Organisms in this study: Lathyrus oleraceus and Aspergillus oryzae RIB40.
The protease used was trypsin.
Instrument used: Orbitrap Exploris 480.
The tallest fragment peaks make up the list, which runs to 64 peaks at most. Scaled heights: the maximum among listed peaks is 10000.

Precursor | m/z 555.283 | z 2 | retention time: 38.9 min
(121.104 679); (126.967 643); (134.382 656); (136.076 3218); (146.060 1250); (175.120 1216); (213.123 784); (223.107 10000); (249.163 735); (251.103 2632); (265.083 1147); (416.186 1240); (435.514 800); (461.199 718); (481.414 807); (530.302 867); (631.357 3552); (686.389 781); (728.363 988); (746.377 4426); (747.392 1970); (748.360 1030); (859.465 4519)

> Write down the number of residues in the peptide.
Residues: 9.

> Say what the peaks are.
175.120 = y(1)+, 530.302 = y(4)+, 631.357 = y(5)+, 746.377 = y(6)+, 859.465 = y(7)+, 251.103 = b(2)+, 728.363 = y(6)-H2O+, 461.199 = b(4)-H2O+, 223.107 = a(2)+, 136.076 = imm. Y

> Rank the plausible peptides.
#1 SYLDTQLNR, very strong, 99%

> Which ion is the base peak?
The signal at m/z 223.107 corresponds to a(2)+, namely the first 2 residues (SY), charge 1+, minus CO.

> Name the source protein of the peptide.
Catalase B (catB, Q877A8, Aspergillus oryzae), residues 387 to 395.

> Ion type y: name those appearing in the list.
y1, y4, y5, y6 and y7.

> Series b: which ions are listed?
b2.